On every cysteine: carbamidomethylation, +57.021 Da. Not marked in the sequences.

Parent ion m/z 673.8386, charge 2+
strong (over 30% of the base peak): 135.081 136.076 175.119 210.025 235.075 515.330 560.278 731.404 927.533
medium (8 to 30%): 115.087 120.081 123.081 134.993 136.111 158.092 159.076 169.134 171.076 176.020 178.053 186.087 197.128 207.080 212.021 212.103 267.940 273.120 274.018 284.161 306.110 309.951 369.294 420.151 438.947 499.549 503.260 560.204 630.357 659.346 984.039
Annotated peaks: 175.119 (y1); 515.330 (y5); 630.357 (y6); 731.404 (y7); 927.533 (y9); 235.075 (b2); 306.110 (b3); 420.151 (b4); 158.092 (y1-NH3); 171.076 (b2-CH4SO); 207.080 (a2); 273.120 (internal-SAN)
Peptide: M[Oxidation]SANPVTN[Deamidated]GGLLR [99%]
Mods: oxidation on M1 and deamidation on N8 | Calculated mass: 1345.6660 Da | Bonds covered: 7 of 12 | Protein: Probable phosphoketolase (Synpcc7942_2080, Q31LF9) | Taxon: Synechococcus elongatus

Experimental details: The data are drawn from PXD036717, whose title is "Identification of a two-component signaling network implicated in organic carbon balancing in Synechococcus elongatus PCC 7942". The sample is from Synechococcus elongatus PCC 7942 = FACHB-805. Sample details: strain: PCC 7942; material: cells; genotype: sucrose export strain (CscB-SPS); extract: streptavidin-enriched biotinylated proteins; comparison: RpaA-APEX2 bait versus parent strain without fusion. Digested with trypsin. Run on Q Exactive. Note that fragments of known charge are reported as if singly charged.